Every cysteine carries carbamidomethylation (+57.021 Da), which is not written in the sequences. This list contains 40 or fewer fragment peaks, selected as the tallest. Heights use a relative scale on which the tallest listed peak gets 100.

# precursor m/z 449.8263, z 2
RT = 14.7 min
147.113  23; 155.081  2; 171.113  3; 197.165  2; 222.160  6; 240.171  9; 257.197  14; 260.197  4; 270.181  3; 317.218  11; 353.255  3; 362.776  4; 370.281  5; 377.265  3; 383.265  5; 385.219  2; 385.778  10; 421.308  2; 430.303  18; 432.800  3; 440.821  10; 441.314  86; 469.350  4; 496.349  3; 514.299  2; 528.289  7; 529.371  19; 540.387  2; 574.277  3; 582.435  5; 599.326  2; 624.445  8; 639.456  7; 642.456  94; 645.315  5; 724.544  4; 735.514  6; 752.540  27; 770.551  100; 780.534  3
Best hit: KKLVLGLK
Match probability: 99%
Chemical formula: C43H83N11O9 | Matched intensity: 89% | Bond coverage: 7 of 7 | Protein: Acetyl-CoA carboxylase ACC1 (ACC1, S8FE00) | Location: 789-796 | Precursor neutral mass: 897.638 Da
Fragment annotation: y1 = 147.113; int LG = 171.113; b2-17 = 240.171; b2 = 257.197; y2 = 260.197; int VLG = 270.181; y3 = 317.218; b3-17 = 353.255; b3 = 370.281; y7-17^2+ = 377.265; int LVLG = 383.265; y7^2+ = 385.778; y4 = 430.303; p-18^2+ = 440.821; p-17^2+ = 441.314; b4 = 469.350; y5 = 529.371; b5 = 582.435; b6 = 639.456; y6 = 642.456; a7 = 724.544; b7-17 = 735.514; b7 = 752.540; y7 = 770.551

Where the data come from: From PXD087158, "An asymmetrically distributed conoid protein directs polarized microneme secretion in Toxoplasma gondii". organism=Toxoplasma gondii ME49. Sample details: extract: streptavidin enrichment of biotinylated proteins, in-gel tryptic digest. The protease here was trypsin.